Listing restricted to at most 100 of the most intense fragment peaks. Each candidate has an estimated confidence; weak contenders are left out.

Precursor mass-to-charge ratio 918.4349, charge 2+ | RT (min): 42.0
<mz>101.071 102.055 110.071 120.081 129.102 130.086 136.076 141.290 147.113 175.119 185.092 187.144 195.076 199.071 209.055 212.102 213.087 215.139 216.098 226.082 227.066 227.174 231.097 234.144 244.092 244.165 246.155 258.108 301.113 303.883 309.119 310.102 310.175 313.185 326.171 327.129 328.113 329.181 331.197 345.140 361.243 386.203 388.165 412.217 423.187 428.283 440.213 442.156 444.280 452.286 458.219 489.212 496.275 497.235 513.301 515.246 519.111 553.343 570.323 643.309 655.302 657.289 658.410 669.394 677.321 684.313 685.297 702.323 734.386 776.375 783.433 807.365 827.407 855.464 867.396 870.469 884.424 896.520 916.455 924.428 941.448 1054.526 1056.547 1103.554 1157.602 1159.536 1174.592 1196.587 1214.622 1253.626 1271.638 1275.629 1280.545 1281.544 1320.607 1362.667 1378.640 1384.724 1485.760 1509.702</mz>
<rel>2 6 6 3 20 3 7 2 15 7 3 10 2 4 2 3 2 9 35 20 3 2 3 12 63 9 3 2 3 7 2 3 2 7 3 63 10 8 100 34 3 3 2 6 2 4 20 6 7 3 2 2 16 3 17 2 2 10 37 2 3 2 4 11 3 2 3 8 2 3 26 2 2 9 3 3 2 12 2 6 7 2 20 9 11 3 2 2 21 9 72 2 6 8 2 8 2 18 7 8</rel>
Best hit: no confident match
Observed mass: 1834.855 Da

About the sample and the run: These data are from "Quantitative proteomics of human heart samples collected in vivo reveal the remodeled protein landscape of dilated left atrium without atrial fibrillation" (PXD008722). Organism: Homo sapiens. Recorded for this sample: material: right atrium biopsy; clinical group: mitral valve regurgitation; fraction: 1. Proteolysis: trypsin. Precursors were fragmented using HCD; instrument: Q Exactive.